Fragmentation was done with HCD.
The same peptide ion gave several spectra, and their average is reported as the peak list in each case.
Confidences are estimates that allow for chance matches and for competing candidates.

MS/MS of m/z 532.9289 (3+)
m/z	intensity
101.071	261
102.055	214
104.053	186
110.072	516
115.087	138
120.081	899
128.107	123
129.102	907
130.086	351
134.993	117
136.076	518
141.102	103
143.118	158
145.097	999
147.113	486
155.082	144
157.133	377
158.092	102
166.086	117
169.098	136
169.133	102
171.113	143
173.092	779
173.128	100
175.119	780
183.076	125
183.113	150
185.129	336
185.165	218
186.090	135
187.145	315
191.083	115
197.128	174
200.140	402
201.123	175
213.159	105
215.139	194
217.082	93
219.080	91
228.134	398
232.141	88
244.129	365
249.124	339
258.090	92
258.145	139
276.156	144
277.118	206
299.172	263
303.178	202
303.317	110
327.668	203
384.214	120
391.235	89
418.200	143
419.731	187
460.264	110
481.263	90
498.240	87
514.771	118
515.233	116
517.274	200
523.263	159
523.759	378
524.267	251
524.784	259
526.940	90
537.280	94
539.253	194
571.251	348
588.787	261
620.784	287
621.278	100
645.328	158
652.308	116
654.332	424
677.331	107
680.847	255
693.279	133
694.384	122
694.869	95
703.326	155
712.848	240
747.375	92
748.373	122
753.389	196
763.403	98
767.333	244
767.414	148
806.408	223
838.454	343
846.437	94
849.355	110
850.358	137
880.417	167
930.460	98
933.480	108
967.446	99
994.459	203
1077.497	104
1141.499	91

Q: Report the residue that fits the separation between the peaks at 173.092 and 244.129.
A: Difference 71.037, in line with alanine (A) (residue mass 71.037).

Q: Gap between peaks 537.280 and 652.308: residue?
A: It works out to 115.028, which fits aspartate (D) (residue mass 115.027).

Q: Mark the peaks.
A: 175.12 y1+ +R, 537.28 y4+ +M[Oxidation]SK, 652.31 y5+ +D, 767.33 y6+ +D, 880.42 y7+ +I, 994.46 y8+ +N, 1141.50 y9+ +M[Oxidation], 571.25 y9++, 620.78 y10++ +V, 677.33 y11++ +L, 712.85 y12++ +A, 748.37 y13++ +A, 173.09 b2+ +TA, 244.13 b3+ +A, 158.09 y1-NH3+, 930.46 y8-CH4SO+, 1077.50 y9-CH4SO+, 539.25 y9-CH4SO++, 588.79 y10-CH4SO++, 645.33 y11-CH4SO++, 680.85 y12-CH4SO++, 155.08 b2-H2O+, 703.33 b13-NH3++, 145.10 a2+, 104.05 immonium M, 621.28 y10++ isotope

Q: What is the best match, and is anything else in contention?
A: TAALVM[Oxidation]NIDDM[Oxidation]SKR (very strong, 99%)